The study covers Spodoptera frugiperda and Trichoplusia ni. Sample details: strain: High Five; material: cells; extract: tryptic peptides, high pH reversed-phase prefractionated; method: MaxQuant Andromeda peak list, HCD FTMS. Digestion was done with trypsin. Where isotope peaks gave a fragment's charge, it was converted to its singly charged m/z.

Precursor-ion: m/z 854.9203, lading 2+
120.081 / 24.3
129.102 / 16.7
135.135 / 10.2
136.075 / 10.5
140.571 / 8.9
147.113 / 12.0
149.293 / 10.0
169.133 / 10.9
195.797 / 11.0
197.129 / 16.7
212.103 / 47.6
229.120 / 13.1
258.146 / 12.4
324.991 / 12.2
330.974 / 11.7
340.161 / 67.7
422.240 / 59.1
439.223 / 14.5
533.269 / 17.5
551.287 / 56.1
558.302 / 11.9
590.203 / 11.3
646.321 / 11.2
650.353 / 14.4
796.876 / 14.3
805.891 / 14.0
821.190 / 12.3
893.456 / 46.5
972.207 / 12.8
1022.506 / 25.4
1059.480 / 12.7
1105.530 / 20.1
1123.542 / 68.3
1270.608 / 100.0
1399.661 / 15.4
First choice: VPNQFTEGWVEFQK
Conf.: confident, 99%
Runners-up: none
Share of listed intensity explained: 80%
Bond coverage: 9 of 13
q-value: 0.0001
Observed mass: 1707.826 Da
Order not fixed by the main ion series: V1-P2, N3-Q4, G8-W9, F12-Q13
Annotation: y10 = 1270.608 | y9 = 1123.542 | int. PNQ = 340.161 | y3 = 422.240 | y4 = 551.287 | int. PN = 212.103 | y7 = 893.456 | y8 = 1022.506 | Imm-F = 120.081 | y9-H2O = 1105.530 | y4-H2O = 533.269 | y1-H2O = 129.102 | b2 = 197.129 | b4 = 439.223 | y5 = 650.353 | y13-NH3^2+ = 796.876 | int. VE = 229.120 | b9 = 1059.480 | y2-NH3 = 258.146 | y1 = 147.113 | a2 = 169.133